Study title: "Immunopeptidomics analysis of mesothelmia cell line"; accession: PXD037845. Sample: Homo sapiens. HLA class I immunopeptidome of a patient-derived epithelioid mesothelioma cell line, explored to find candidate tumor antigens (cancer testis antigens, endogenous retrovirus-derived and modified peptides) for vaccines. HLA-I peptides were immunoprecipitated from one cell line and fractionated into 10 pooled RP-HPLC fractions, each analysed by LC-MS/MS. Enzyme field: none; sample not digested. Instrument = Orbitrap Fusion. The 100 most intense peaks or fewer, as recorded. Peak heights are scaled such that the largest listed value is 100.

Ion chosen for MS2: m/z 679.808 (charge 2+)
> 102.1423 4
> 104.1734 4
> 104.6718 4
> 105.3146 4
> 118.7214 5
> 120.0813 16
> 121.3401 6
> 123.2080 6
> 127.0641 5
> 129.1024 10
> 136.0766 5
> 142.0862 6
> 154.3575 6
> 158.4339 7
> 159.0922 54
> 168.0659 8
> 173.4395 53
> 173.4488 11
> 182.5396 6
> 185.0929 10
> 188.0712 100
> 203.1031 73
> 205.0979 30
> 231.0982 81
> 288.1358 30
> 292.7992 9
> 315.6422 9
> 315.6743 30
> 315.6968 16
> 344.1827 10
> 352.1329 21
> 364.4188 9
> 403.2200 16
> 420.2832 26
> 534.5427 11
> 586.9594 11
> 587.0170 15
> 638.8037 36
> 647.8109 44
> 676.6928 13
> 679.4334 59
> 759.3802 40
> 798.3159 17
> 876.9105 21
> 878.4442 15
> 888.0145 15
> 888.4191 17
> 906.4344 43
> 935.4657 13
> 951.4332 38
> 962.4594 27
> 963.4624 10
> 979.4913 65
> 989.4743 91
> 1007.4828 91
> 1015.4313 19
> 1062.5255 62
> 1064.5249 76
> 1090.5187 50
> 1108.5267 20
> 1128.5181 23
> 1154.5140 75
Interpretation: TELFRDSGTM(+15.99)W - very strong
Modified residues: oxidation on M10 | Protein's organism: Homo sapiens | Precursor neutral mass: 1357.601 Da | Order not shown by the fragments: T1-E2, F4-G8
Ions assigned: 120.0813 F immonium; 159.0922 W immonium; 203.1031 a2; 205.0979 y1; 231.0982 b2; 288.1358 y2-CH4SO; 344.1827 b3; 352.1329 y2; 647.8109 p-CH4SO(2+); 878.4442 a8; 888.4191 b8-H2O; 906.4344 b8; 951.4332 y8-CH4SO; 979.4913 a9; 989.4743 b9-H2O; 1007.4828 b9; 1015.4313 y8; 1064.5249 y9-CH4SO; 1090.5187 b10-CH4SO; 1128.5181 y9; 1154.5140 b10